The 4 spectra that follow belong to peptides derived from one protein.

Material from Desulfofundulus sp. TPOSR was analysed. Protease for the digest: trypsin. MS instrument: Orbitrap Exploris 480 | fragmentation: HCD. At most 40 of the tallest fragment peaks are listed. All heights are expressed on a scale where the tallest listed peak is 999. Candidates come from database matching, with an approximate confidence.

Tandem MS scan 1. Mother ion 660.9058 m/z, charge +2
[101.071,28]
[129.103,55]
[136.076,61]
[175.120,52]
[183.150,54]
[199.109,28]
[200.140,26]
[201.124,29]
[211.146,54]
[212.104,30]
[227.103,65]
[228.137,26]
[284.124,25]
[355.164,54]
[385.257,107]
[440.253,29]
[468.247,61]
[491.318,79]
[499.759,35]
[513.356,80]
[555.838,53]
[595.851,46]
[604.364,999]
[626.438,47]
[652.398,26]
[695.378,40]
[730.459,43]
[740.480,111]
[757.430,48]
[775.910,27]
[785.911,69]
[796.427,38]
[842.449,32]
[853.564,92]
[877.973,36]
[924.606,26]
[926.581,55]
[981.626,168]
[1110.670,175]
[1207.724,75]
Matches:
1) IPEGALNIKPIR | 99%
Ions assigned:
y1	175.120
a2	183.150
PE-CO internal	199.109
LN-CO internal	200.140
b2	211.146
PE internal	227.103
LN internal	228.137
PEG internal	284.124
PEGA internal	355.164
y3	385.257
a5	440.253
b5	468.247
y9 2+	491.318
y4	513.356
y10 2+	555.838
y11-NH3 2+	595.851
y11 2+	604.364
y5	626.438
prec-NH3 2+	652.398
b7	695.378
y6	740.480
y7	853.564
y8	924.606
y9	981.626
y10	1110.670
y11	1207.724

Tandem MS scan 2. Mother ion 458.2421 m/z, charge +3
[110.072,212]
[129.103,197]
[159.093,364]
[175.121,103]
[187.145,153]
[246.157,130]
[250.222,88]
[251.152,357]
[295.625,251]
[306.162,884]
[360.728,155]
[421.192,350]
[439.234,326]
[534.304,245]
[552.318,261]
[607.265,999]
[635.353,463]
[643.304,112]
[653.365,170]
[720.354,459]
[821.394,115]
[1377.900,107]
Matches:
1) HLTSITLWDMR | 99%
Ions assigned:
H immonium	110.072
W immonium	159.093
y1	175.121
b2	251.152
y4-NH3 2+	295.625
y2	306.162
y3	421.192
b4	439.234
b5-H2O	534.304
b5	552.318
y4	607.265
b6-H2O	635.353
b6	653.365
y5	720.354
y6	821.394

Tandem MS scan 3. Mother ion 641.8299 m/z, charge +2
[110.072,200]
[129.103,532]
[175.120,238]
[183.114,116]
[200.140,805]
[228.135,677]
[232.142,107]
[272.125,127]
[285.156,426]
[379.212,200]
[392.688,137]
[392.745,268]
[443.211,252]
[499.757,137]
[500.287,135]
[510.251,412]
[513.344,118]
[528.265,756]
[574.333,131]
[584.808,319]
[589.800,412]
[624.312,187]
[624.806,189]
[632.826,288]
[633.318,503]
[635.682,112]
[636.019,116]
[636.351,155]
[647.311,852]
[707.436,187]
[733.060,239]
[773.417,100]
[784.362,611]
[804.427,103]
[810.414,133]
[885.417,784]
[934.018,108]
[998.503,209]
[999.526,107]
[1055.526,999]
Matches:
1) NLGLTHHMFGR | 99%
Ions assigned:
H immonium	110.072
y1	175.120
a2	200.140
b2	228.135
y2	232.142
b3	285.156
y3	379.212
y6 2+	392.688
y7 2+	443.211
y8 2+	499.757
y4	510.251
y9 2+	528.265
y10 2+	584.808
prec-H2O 2+	632.826
prec-NH3 2+	633.318
b6	636.351
y5	647.311
b7	773.417
y6	784.362
y7	885.417
y8	998.503
y9	1055.526

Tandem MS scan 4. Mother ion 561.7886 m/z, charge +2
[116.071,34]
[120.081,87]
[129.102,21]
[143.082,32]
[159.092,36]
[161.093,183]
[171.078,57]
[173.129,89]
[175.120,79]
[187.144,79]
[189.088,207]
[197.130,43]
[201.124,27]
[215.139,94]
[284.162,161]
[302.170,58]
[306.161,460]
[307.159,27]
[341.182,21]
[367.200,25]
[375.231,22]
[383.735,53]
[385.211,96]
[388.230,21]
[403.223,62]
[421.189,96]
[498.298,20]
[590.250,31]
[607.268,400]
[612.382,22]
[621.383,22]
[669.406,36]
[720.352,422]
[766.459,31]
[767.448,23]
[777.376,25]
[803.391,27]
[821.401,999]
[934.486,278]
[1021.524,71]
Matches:
1) TSITLWDMR | 99%
Ions assigned:
W immonium	159.092
a2	161.093
b2-H2O	171.078
SI-CO internal	173.129
y1	175.120
IT-CO internal	187.144
b2	189.088
IT-H2O internal	197.130
SI internal	201.124
IT internal	215.139
b3-H2O	284.162
b3	302.170
y2	306.161
b4-H2O	385.211
b4	403.223
y3	421.189
b5-H2O	498.298
y4	607.268
y5	720.352
y6-H2O	803.391
y6	821.401
y7	934.486
y8	1021.524

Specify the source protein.
sulfate adenylyltransferase (SAMN02745219_03055, A0A1M6L4S9, Desulfofundulus thermosubterraneus).

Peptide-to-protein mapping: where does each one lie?
HLTSITLWDMR (263-273), TSITLWDMR (265-273), NLGLTHHMFGR (289-299), IPEGALNIKPIR (320-331).

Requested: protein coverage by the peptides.
34 of 420 residues covered (8%).